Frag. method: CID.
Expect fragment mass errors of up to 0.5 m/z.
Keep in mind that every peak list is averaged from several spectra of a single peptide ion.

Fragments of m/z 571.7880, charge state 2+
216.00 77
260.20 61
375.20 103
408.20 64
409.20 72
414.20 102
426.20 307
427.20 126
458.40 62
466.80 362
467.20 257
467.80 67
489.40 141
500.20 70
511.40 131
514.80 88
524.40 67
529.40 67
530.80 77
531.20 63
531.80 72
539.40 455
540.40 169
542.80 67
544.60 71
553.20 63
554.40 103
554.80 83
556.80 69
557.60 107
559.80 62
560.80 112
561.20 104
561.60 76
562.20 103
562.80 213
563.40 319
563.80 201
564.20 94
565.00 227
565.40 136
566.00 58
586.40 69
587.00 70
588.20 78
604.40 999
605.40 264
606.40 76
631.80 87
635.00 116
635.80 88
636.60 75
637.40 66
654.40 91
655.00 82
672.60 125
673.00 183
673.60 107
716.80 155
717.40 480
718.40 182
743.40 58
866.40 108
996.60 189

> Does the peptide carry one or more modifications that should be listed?
Yes, as follows: cyclisation to pyroglutamate on Q1.

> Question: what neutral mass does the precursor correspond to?
(m/z − 1.00728) × 2 = 1141.561 Da.

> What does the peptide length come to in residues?
Residue count: 10.

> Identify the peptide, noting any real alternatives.
Q[Gln->pyro-Glu]VSQIDNDLK (0.99)

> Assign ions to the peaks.
y2 260.20 | y3 375.20 | b4-H2O 408.20 | b4-NH3 409.20 | b4 426.20 | y8++ 466.80 | y4 489.40 | a5 511.40 | b5 539.40 | b5 iso1 540.40 | prec-H2O++ 562.80 | y5-H2O 586.40 | y5 604.40 | y5 iso1 605.40 | b6 654.40 | y6 717.40 | y6 iso1 718.40 | b8-NH3 866.40 | b9 996.60

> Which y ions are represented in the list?
y2, y3, y4, y5, y6 and y8.

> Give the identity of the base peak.
The signal at m/z 604.40 is annotated y5: the last 5 residues (DNDLK), charge 1+.

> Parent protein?
V-type proton ATPase subunit C 1-A (atp6v1c1a, Q7T385), residues 128 to 137.